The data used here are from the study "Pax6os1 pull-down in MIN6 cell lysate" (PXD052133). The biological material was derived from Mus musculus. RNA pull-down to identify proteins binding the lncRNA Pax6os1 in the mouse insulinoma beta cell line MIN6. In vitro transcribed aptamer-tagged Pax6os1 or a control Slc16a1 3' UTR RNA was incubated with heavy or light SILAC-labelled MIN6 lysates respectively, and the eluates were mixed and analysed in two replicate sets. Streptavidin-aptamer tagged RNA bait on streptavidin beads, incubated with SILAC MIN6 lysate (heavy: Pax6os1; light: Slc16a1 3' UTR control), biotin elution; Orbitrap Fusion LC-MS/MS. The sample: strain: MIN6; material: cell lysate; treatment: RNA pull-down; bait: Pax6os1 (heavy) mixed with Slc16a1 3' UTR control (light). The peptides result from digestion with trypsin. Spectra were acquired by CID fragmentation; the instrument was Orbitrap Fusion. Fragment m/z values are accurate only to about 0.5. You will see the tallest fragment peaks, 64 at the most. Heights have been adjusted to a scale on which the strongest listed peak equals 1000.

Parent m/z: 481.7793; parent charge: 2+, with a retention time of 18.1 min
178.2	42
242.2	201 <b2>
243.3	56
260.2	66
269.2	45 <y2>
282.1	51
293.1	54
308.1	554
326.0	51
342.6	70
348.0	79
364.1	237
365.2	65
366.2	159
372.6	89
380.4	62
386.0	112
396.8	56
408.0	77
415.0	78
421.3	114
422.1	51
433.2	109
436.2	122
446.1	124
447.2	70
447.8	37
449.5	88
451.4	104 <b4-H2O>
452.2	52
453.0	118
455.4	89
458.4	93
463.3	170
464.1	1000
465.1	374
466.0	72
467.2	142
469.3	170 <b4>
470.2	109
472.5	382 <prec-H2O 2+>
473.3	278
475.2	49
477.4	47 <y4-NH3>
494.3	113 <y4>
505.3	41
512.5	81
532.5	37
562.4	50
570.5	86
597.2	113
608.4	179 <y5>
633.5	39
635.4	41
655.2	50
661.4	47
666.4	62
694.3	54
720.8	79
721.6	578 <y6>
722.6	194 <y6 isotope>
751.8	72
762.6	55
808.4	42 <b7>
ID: IQINPQNK(+8) 99%
Modified residues: a heavy SILAC label on K8; Chemical formula: C35[13C]6H71N11[15N]2O13; Error: +0.4 ppm; Intensity explained: 25%; Bond coverage: 5 of 7; Source protein: Dolichyl-diphosphooligosaccharide--protein glycosyltransferase subunit DAD1 (Dad1, P61804); Neutral mass: 961.544 Da